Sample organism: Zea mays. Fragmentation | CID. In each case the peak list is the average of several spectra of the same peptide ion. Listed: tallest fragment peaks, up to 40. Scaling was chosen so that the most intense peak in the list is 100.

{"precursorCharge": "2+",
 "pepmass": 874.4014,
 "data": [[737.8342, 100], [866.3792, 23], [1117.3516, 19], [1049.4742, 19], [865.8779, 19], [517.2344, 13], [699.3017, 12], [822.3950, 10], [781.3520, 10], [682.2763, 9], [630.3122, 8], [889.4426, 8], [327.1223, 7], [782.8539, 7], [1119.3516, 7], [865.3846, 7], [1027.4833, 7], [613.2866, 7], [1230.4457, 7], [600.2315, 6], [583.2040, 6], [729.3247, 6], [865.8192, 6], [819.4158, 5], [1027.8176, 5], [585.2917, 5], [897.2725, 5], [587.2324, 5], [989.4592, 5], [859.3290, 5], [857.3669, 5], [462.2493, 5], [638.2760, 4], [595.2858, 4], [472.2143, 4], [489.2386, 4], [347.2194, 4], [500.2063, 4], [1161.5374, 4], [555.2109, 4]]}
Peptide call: WSPDNVC(cam)AENLDVTK (99%)
PTMs: carbamidomethylation on C7; Elemental formula: C74H114N20O27S
Annotated peaks: y3 (347.2194), y4 (462.2493), y8 (889.4426), y9 (1049.4742), y13++ (737.8342), y14++ (781.3520), b5 (600.2315), b6 (699.3017), b7 (859.3290), y13-NH3++ (729.3247), b5-NH3 (583.2040), b6-NH3 (682.2763), parent-H2O++ (865.3846), parent-NH3++ (865.8779), internal PDN (327.1223), parent-NH3++ iso1 (866.3792)